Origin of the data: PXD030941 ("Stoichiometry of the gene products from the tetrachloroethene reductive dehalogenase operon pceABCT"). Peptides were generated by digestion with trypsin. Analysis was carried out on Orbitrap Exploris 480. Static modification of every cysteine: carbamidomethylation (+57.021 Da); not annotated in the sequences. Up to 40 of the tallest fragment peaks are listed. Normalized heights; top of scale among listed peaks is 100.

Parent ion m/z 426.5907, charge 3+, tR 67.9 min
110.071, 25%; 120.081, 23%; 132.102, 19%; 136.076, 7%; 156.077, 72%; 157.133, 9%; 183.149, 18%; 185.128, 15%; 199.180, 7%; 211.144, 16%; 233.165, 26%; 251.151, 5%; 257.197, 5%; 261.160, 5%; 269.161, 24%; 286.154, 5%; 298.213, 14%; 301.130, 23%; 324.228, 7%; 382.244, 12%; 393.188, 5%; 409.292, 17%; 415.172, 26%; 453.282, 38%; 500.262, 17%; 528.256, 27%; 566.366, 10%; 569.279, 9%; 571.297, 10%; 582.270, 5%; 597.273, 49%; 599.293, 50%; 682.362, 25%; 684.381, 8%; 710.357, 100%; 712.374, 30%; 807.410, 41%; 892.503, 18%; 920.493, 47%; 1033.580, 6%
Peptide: RTDSHIPILIL
Confidence: very strong, 99%
Lower-ranked matches: none
PTMs: none
Theoretical neutral mass: 1276.7503 Da
Error: -0.0 ppm
Explained intensity: 39%
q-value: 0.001
Neutral mass: 1276.750 Da
Fragment matches: {"710.357": "b(6)", "597.273": "b(5)", "920.493": "b(8)", "807.410": "b(7)", "110.071": "imm H", "682.362": "a(6)", "132.102": "y(1)", "892.503": "a(8)", "569.279": "a(5)", "324.228": "internal IPI", "1033.580": "b(9)"}